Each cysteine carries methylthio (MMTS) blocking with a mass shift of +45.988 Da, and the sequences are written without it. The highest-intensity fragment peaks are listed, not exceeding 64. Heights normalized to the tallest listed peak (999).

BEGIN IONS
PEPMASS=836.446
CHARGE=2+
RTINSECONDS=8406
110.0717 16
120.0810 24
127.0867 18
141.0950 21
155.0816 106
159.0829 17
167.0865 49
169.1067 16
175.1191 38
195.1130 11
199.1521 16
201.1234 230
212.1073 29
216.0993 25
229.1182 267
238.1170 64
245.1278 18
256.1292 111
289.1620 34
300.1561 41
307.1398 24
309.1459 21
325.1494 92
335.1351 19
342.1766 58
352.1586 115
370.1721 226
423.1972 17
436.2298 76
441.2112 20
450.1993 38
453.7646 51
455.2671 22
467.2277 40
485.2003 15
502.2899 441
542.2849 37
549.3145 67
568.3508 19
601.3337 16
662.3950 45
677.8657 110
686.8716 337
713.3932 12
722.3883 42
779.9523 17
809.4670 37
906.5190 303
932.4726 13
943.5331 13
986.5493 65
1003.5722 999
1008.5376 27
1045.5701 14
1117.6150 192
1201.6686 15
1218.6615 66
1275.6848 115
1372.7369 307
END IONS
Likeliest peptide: DLAPGTNPPFLLFNR
Match confidence: high
PTMs: none | Chemical formula: C78H118N20O21 | Share of listed intensity explained: 86% | Cleavages seen: 13 of 14 | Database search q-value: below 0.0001
Peak labels: 120.0810 = immonium F | 127.0867 = internal-PG-CO | 155.0816 = internal-PG | 175.1191 = y(1) | 195.1130 = internal-PP | 201.1234 = a(2) | 216.0993 = internal-TN | 229.1182 = b(2) | 238.1170 = internal-PGT-H2O | 245.1278 = internal-PF | 256.1292 = internal-PGT | 289.1620 = y(2) | 300.1561 = b(3) | 370.1721 = internal-PGTN | 436.2298 = y(3) | 453.7646 = y(7)^2 | 455.2671 = internal-PPFL | 467.2277 = internal-PGTNP | 502.2899 = y(8)^2 | 549.3145 = y(4) | 568.3508 = internal-PPFLL | 662.3950 = y(5) | 677.8657 = y(12)-H2O^2 | 686.8716 = y(12)^2 | 722.3883 = y(13)^2 | 809.4670 = y(6) | 906.5190 = y(7) | 986.5493 = y(8)-NH3 | 1003.5722 = y(8) | 1117.6150 = y(9) | 1218.6615 = y(10) | 1275.6848 = y(11) | 1372.7369 = y(12)

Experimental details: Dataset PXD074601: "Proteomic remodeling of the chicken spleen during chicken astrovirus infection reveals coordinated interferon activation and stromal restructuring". The sample comes from Gallus gallus. Experimental condition: strain: specific-pathogen-free White Leghorn; material: spleen; time: 4 days post-infection. The enzyme used for digestion was trypsin. Instrument of acquisition: Q Exactive.